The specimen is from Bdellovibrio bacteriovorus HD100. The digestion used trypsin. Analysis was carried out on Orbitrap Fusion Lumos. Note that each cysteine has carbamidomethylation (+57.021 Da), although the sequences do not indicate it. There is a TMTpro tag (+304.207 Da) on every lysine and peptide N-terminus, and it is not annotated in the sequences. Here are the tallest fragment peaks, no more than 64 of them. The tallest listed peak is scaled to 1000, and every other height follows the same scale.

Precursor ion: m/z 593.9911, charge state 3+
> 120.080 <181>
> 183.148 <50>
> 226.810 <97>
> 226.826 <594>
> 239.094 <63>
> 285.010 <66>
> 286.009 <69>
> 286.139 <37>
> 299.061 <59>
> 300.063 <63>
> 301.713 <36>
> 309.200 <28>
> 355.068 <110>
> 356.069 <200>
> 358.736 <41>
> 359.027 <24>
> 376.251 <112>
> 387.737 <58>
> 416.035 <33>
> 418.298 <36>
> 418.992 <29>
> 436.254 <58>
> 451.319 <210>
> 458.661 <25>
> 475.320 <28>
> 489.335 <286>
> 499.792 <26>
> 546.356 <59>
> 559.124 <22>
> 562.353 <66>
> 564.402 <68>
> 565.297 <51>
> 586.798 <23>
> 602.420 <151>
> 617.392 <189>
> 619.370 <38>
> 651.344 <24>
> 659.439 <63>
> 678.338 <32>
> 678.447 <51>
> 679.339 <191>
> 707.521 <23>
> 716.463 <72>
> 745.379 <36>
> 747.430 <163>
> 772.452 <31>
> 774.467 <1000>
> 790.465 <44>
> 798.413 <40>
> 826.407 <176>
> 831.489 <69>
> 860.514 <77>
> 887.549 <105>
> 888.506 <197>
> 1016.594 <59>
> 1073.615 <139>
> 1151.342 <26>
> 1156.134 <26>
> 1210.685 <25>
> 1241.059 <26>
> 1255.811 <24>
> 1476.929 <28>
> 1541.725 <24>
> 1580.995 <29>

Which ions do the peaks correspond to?
y1 = 451.32, b3 = 679.34, immonium F = 120.08, b4 = 826.41, y2 = 564.40, b1 = 436.25, y3 = 678.45, b2 = 565.30, y4-NH3 = 790.47, a4 = 798.41, a3 = 651.34

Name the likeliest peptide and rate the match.
MENFFENLK
P(correct): 99%
Competing matches: none in contention

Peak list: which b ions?
b1, b2, b3 and b4.